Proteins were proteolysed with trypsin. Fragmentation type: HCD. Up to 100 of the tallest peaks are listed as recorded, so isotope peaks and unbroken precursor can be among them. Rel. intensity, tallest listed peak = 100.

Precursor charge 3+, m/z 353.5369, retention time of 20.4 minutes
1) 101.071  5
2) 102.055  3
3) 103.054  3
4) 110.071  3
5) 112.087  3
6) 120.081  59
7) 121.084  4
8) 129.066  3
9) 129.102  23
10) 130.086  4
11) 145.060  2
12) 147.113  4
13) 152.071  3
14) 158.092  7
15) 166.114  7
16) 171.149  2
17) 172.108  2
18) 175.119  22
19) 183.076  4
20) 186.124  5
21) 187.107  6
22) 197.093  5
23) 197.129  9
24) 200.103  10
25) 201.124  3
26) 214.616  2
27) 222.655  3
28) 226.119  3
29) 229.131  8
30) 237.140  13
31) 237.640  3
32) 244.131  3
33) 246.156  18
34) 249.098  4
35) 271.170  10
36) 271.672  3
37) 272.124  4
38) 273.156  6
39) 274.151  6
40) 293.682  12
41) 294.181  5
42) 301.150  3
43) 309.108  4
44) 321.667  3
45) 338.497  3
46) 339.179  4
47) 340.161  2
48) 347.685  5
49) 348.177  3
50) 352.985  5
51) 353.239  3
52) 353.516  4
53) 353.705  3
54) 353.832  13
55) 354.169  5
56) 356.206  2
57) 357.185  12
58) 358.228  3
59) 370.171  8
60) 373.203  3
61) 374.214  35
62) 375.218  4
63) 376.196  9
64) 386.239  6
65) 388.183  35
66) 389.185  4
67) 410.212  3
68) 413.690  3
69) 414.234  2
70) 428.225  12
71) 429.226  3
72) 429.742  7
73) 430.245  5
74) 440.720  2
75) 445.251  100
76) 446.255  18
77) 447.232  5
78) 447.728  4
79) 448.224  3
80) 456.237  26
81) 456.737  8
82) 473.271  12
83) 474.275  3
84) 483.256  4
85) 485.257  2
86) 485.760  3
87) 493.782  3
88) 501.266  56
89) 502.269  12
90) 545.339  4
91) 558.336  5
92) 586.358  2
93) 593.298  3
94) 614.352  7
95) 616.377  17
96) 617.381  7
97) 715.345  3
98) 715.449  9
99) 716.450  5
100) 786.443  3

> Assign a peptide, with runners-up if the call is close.
SGKDLIAQAR
Confidence: 0.99

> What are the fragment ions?
101.071 = imm(Q), 112.087 = imm(R-NH3), 145.060 = b2+, 158.092 = y1-NH3+, 172.108 = internal AQ-CO, 175.119 = y1+, 186.124 = internal GK, 200.103 = internal AQ, 214.616 = y4-NH3++, 229.131 = y2-NH3+, 244.131 = internal KD, 246.156 = y2+, 273.156 = b3+, 301.150 = internal GKD, 356.206 = y3-H2O+, 357.185 = y3-NH3+, 370.171 = b4-H2O+, 374.214 = y3+, 375.218 = y3+ iso1, 388.183 = b4+, 389.185 = b4+ iso1, 414.234 = internal GKDL, 428.225 = y4-NH3+, 429.226 = y4-NH3+ iso1, 445.251 = y4+, 446.255 = y4+ iso1, 473.271 = a5+, 474.275 = a5+ iso1, 483.256 = b5-H2O+, 501.266 = b5+, 502.269 = b5+ iso1, 558.336 = y5+, 586.358 = a6+, 614.352 = b6+, 786.443 = y7+

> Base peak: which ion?
The ion observed at m/z 445.251 is y4+. It represents the last 4 residues (AQAR), charge 1+.